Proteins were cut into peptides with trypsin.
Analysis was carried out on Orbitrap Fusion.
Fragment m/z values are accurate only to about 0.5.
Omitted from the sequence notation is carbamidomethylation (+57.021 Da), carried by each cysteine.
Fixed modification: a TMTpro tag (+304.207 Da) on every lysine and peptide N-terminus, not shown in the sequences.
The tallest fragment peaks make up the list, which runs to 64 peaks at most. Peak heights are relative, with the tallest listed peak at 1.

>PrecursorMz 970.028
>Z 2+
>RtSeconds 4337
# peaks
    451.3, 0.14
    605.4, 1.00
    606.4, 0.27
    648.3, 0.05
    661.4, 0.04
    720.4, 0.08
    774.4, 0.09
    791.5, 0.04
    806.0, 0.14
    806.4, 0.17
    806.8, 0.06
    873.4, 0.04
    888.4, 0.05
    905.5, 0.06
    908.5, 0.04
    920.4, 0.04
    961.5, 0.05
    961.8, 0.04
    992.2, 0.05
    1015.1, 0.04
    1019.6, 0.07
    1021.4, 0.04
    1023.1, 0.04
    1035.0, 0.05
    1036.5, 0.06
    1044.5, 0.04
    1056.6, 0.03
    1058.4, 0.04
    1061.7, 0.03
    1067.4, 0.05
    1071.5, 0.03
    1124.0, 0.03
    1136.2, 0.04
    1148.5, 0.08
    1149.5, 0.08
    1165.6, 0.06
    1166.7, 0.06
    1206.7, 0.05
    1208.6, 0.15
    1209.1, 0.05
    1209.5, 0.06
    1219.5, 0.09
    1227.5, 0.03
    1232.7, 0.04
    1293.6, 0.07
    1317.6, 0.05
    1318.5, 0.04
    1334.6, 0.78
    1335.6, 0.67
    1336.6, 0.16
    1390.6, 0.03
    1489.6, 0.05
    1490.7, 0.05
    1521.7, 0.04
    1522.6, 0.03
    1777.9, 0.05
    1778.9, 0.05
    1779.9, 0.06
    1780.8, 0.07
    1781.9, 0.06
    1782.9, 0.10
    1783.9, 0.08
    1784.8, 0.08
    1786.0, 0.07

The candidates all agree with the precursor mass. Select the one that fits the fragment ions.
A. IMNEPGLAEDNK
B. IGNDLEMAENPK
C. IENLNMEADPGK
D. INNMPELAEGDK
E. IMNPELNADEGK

C, namely IENLNMEADPGK. Ion matches (b and y): 3 for A, 4 for B, 14 for C, 3 for D and 3 for E.

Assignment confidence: 0.99
Peak identities:
y1+ 451.3
y3+ 605.4
y3+ M+1 606.4
b3+ 661.4
y4+ 720.4
b4+ 774.4
y5+ 791.5
b5+ 888.4
y6+ 920.4
b6+ 1019.6
b7+ or y8-NH3+ 1148.5
y8+ 1165.6
b8+ 1219.5
b9-NH3+ 1317.6
b9-NH3+ M+1 1318.5
b9+ 1334.6
b9+ M+1 1335.6
y11+ 1521.7
y11+ M+1 1522.6